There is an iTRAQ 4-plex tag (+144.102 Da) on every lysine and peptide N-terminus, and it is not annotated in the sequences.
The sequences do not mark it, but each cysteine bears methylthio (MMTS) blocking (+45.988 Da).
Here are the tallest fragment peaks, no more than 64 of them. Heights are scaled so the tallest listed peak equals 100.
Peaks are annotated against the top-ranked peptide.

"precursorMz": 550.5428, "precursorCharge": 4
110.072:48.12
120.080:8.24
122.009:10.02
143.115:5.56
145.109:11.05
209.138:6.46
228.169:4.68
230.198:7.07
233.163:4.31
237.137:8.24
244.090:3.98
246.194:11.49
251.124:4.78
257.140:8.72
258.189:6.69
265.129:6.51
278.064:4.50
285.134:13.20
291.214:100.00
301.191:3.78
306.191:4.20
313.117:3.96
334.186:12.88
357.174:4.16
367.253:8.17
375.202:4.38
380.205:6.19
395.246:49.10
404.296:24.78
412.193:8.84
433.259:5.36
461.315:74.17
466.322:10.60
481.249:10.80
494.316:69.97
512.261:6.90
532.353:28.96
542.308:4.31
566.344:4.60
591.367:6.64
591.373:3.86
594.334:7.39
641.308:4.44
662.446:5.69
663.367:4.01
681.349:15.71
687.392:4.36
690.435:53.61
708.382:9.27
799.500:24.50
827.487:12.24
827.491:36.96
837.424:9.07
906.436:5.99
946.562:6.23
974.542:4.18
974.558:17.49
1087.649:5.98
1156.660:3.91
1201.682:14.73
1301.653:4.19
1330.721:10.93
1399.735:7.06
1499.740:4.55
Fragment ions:
m/z 291.214: y_1 +K
m/z 404.296: y_2 +I
m/z 461.315: y_3 +G
m/z 532.353: y_4 +A
m/z 681.349: y_5 +C
m/z 258.189: b_1 +L
m/z 395.246: b_2 +H
m/z 494.316: b_3 +V
m/z 591.373: b_4 +P
m/z 690.435: b_5 +V
m/z 827.491: b_6 +H
m/z 974.558: b_7 +F
m/z 1087.649: b_8 +L
m/z 1201.682: b_9 +N
m/z 1330.721: b_10 +E
m/z 1399.735: b_11-H2O
m/z 230.198: a_1
m/z 367.253: a_2
m/z 466.322: a_3
m/z 799.500: a_6
m/z 946.562: a_7
m/z 244.090: internal-NE
m/z 285.134: internal-HF
m/z 334.186: internal-HVP
m/z 357.174: internal-LNE
m/z 375.202: internal-FLN
m/z 481.249: internal-PVHF
m/z 594.334: internal-PVHFL
m/z 110.072: imm(H)
m/z 120.080: imm(F)
m/z 145.109: intact tag
First choice: LHVPVHFLNESTCAGIK - 0.99
Modified residues: only the fixed ones; Chemical formula: C93[13C]6H159N25[15N]2O25S2; Precursor mass error: -7.4 ppm; Matched intensity: 78%; Cleavages seen: 15 of 16; Measured neutral mass: 2198.142 Da

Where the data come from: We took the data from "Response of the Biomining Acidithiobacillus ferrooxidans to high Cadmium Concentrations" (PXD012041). The sample is from Acidithiobacillus ferrooxidans ATCC 53993. The sample: strain: ATCC 53993; material: cells; itraq mix: control (114), adapted to 100 mM CdSO4 (115), 60 min shock in 75 mM CdSO4 (116). Protease used: trypsin. MS used: TripleTOF 5600.